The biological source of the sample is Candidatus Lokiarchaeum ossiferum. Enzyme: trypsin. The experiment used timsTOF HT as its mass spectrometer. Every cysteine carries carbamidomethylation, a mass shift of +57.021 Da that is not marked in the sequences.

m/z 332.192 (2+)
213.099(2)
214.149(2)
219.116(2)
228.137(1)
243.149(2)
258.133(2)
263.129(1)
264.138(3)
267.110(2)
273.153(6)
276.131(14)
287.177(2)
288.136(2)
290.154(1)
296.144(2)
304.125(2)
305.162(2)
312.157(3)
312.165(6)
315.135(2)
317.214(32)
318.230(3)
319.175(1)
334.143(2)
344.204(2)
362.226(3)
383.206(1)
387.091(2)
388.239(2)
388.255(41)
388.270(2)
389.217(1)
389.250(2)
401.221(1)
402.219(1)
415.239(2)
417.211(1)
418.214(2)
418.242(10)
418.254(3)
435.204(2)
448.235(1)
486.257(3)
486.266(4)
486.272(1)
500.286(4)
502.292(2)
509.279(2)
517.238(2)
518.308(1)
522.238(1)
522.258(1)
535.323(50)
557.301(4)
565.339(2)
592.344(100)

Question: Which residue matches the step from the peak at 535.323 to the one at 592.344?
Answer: The gap is 57.021, which matches glycine (G), residue mass 57.021.

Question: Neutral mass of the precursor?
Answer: Take the m/z, subtract 1.00728, multiply what remains by 2, and you get 662.369 Da.

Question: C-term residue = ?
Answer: Lysine [K].

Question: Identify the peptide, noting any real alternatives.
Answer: {"AGFAGIK": "85%", "other": "15%"}

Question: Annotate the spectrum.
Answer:
592.344  y6
535.323  y5
388.255  y4
317.214  y3
276.131  b3
389.217  int FAGI

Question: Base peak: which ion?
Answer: The peak at m/z 592.344 is y6: the last 6 residues (GFAGIK), charge 1+.

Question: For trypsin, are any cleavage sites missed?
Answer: Zero missed sites.